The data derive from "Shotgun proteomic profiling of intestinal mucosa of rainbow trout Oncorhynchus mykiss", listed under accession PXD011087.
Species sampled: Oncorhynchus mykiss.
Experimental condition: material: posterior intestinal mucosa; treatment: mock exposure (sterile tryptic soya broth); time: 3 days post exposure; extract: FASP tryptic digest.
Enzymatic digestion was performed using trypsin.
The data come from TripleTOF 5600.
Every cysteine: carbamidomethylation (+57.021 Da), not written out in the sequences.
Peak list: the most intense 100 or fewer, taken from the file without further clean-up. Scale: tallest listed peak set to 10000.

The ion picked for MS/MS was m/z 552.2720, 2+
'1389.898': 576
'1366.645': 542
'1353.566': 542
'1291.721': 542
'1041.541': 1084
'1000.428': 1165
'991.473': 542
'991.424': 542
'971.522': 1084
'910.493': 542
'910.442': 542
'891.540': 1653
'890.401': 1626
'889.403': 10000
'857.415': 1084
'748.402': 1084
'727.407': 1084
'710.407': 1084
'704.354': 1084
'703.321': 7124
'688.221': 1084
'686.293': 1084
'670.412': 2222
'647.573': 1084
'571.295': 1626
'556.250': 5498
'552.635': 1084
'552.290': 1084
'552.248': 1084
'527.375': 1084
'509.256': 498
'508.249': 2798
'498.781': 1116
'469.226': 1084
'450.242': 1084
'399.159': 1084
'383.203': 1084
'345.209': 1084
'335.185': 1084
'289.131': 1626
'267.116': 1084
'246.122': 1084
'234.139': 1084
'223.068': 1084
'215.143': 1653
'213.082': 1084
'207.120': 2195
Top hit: LTWFSYMR
Conf.: 0.99
PTMs: none; Precursor mass error: +2.2 ppm; Cleavages seen: 4 of 7; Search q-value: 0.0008
Peak assignments: 469.226 -> y3+, 556.250 -> y4+, 703.321 -> y5+, 889.403 -> y6+, 215.143 -> b2+, 289.131 -> y2-NH3+, 686.293 -> y5-NH3+, 383.203 -> b3-H2O+, 890.401 -> y6+ isotope